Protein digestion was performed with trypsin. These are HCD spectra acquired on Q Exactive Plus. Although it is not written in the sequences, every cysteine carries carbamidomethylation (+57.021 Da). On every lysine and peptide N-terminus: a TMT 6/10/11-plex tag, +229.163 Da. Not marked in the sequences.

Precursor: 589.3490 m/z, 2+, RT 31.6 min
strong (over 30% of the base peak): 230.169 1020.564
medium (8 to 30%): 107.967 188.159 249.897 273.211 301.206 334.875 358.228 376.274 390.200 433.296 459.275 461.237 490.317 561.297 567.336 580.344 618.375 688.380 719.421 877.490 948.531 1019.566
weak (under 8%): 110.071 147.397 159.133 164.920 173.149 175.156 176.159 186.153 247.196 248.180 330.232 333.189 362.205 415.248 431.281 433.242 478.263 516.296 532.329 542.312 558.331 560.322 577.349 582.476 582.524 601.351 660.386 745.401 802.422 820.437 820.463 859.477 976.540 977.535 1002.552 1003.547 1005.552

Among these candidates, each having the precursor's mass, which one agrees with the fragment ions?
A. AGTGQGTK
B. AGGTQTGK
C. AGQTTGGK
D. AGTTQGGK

Candidate D. Looking at matched b and y ions, we get 9 for A, 10 for B, 10 for C and 14 for D.

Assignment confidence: confident, 99%
Matched peaks: y1+ at 376.27; y2+ at 433.30; y3+ at 490.32; y4+ at 618.38; y5+ at 719.42; y6+ at 820.46; y7+ at 877.49; b1+ at 301.21; b2+ at 358.23; b3+ at 459.28; b4+ at 560.32; b5+ at 688.38; b6+ at 745.40; b7+ at 802.42; y4-NH3+ at 601.35; y7-H2O+ at 859.48; b4-H2O+ at 542.31; a1+ at 273.21; a2+ at 330.23; a3+ at 431.28; a4+ at 532.33; a5+ at 660.39; precursor-H2O++ at 580.34; cleaved tag at 230.17